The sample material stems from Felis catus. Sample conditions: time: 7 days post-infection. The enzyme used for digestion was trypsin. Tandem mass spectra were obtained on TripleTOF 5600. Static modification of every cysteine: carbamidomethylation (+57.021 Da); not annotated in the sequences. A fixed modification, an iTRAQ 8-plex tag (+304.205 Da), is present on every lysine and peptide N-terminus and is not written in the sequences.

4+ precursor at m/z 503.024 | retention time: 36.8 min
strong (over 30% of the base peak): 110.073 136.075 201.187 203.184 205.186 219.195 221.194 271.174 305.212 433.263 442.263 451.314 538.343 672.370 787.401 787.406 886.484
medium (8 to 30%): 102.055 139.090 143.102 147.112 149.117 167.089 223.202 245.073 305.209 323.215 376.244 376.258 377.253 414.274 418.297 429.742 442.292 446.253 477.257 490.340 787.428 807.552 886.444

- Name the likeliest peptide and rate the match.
  HVMDVVDEELSK
Est. probability: 99%

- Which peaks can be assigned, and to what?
  y1 = 451.314; y2 = 538.343; b1 = 442.263; b2(2+) = 271.174; b3 = 672.370; b4 = 787.406; b5 = 886.484; y5-H2O(2+) = 446.253; a1 = 414.274; imm E = 102.055; imm H = 110.073; cleaved tag = 305.209

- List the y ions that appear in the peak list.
  y1 and y2.

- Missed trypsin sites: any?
  No.

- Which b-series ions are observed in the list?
  b1, b2, b3, b4 and b5.